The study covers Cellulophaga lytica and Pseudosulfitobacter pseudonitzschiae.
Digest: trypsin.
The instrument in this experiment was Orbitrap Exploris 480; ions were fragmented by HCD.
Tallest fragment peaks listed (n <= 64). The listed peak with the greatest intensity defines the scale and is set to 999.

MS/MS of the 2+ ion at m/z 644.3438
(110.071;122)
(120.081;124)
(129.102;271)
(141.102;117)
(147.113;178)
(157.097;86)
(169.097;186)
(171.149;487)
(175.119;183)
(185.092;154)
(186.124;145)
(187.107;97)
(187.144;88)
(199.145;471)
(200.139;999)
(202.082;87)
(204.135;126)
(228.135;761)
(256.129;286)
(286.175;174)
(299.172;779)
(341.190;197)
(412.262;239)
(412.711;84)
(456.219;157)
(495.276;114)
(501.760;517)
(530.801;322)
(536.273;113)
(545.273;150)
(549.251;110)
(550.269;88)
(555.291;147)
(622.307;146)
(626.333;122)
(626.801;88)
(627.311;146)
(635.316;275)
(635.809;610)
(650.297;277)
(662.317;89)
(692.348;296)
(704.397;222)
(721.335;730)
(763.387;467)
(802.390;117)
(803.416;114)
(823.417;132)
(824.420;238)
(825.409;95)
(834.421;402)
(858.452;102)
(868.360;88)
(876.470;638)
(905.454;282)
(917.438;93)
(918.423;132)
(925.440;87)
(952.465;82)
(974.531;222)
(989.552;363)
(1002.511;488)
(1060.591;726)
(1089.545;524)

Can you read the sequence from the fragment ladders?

With m/z 644.3438 and charge 2+, the precursor has a neutral mass of 1286.673 Da.

The y series goes from the C-terminus, and its starting value is water plus a proton (19.018):
y1 147.113: +128.095 = K
y 549.251: +402.138 = a gap, not read here
y 650.297: +101.046 = T
y 721.335: +71.038 = A
y 834.421: +113.086 = L/I
y 905.454: +71.033 = A
y 1002.511: +97.057 = P
y 1089.545: +87.034 = S
Subtracting the last y ion from MH+: 198.14 = maybe V + V

b ladder (N-terminus first), start = proton (1.007):
b2 199.145: +198.138 = maybe V + V
b3 286.175: +87.030 = S

So far the sequence reads [gap 198.138]SPALAT[gap 402.138]K, with masses in place of the unread parts. L is written for L/I.

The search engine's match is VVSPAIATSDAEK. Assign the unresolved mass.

VV accounts for the 198.138 gap (calc. 198.137).
SDAE accounts for the 402.138 gap (calc. 402.139).
The peptide's calculated mass is 1286.672 Da.

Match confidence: 0.99
Matched peaks: 147.113: y1, 549.251: y5, 650.297: y6, 721.335: y7, 834.421: y8, 905.454: y9, 1002.511: y10, 501.760: y10++, 1089.545: y11, 545.273: y11++, 199.145: b2, 286.175: b3, 129.102: y1-H2O, 536.273: y11-H2O++, 171.149: a2, 256.129: internal-SPA